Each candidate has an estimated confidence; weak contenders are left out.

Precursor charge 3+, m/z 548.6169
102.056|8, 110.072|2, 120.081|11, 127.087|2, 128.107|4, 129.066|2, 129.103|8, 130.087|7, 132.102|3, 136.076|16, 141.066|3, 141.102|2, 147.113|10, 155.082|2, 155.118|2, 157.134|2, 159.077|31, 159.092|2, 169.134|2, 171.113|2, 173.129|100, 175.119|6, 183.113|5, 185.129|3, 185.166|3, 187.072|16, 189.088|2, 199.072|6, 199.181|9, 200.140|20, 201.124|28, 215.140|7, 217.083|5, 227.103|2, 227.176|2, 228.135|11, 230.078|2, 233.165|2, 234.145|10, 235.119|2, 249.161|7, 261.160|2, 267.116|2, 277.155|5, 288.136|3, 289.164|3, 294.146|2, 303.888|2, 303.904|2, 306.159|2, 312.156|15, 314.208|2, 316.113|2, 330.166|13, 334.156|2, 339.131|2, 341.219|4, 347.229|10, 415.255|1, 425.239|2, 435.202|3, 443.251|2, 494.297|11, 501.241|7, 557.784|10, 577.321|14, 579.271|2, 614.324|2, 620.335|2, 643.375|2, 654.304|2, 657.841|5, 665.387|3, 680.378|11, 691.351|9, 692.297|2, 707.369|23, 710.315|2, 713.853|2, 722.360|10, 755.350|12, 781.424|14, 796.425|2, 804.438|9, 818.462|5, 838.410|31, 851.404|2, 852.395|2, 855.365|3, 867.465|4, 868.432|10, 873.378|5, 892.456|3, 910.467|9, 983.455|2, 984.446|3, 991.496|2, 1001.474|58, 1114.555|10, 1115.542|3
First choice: SLESLIYMSTRTDK
Estimated confidence: confident, 99%
Modifications: none | Theoretical neutral mass: 1642.8236 Da | Matched intensity: 55% | Backbone bonds with an ion: 9 of 13 | Source protein: Sciellin (SCEL, O95171) | Protein positions: 289-302 | Species: Homo sapiens | Observed mass: 1642.829 Da
Assignments: 102.056 is immonium E | 129.103 is y(1)-H2O | 130.087 is y(1)-NH3 | 136.076 is immonium Y | 147.113 is y(1) | 173.129 is a(2) | 183.113 is b(2)-H2O | 189.088 is internal ST | 199.072 is internal ES-H2O | 199.181 is internal LI-CO | 201.124 is b(2) | 217.083 is internal ES | 227.176 is internal LI | 249.161 is internal IY-CO | 277.155 is internal IY | 312.156 is b(3)-H2O | 314.208 is internal SLI | 330.166 is b(3) | 443.251 is internal LESL | 501.241 is y(8)++ | 557.784 is y(9)++ | 614.324 is y(10)++ | 620.335 is y(5) | 657.841 is y(11)++ | 707.369 is y(6) | 713.853 is y(12)-NH3++ | 722.360 is y(12)++ | 838.410 is y(7) | 983.455 is y(8)-H2O | 984.446 is y(8)-NH3 | 1001.474 is y(8) | 1114.555 is y(9)

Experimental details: The biological material was derived from Homo sapiens. Experimental condition: material: stimulated saliva; extract: LysC and trypsin digest; method: nano-LC C18 reversed phase, Q Exactive HF, top12 DDA HCD. For digestion, trypsin was used. Acquired with HCD fragmentation.